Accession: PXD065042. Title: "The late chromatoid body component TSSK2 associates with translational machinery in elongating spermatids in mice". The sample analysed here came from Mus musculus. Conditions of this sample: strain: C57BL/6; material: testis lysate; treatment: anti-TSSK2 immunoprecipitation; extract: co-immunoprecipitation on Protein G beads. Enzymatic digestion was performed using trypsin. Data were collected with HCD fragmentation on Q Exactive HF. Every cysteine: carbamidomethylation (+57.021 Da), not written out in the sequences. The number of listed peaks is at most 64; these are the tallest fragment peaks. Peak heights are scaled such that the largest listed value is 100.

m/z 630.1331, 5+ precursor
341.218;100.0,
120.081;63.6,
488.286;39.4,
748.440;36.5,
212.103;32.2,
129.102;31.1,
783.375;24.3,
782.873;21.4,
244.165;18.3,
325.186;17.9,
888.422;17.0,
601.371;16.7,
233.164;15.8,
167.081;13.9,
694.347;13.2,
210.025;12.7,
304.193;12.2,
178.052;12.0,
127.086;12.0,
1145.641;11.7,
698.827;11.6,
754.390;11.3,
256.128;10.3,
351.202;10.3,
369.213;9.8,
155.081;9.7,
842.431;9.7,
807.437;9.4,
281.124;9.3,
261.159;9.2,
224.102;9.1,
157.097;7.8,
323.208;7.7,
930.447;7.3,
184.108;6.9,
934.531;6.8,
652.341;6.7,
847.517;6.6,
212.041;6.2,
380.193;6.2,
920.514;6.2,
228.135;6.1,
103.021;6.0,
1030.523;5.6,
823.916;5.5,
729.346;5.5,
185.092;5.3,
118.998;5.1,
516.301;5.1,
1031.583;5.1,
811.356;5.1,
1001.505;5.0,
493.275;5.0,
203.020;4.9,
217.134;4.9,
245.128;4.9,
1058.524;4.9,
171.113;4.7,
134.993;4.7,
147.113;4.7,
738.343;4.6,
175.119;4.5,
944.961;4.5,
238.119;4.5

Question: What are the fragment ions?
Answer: {"y1+": 147.113, "y2+": 244.165, "y3+": 341.218, "y3++": 171.113, "y4+": 488.286, "y5+": 601.371, "y6+": 748.440, "y7+": 847.517, "y8+": 934.531, "y9+": 1031.583, "y9++": 516.301, "y11+": 1145.641, "b2+": 155.081, "b3+": 256.128, "b4+": 369.213, "b7+": 754.390, "b12++": 698.827, "b14++": 782.873, "b16++": 888.422, "b17++": 944.961, "b18++": 1001.505, "b20++": 1058.524, "y1-H2O+": 129.102, "y3-H2O+": 323.208, "b3-H2O+": 238.119, "b4-H2O+": 351.202, "b13-H2O++": 738.343, "a2+": 127.086, "a3+": 228.135, "internal PS-CO": 157.097, "internal PS-H2O": 167.081, "internal PN-CO": 184.108, "internal PS": 185.092, "internal PN": 212.103, "internal FP-CO": 217.134, "internal FI-CO": 233.164, "internal FP": 245.128, "internal FI": 261.159, "internal PNL": 325.186, "internal PAPN": 380.193, "internal PAPNL": 493.275, "imm. F": 120.081, "b14++ M+1": 783.375}

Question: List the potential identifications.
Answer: GPTIKPCPPCKCPAPNLLGGPSVFIFPPK, 0.99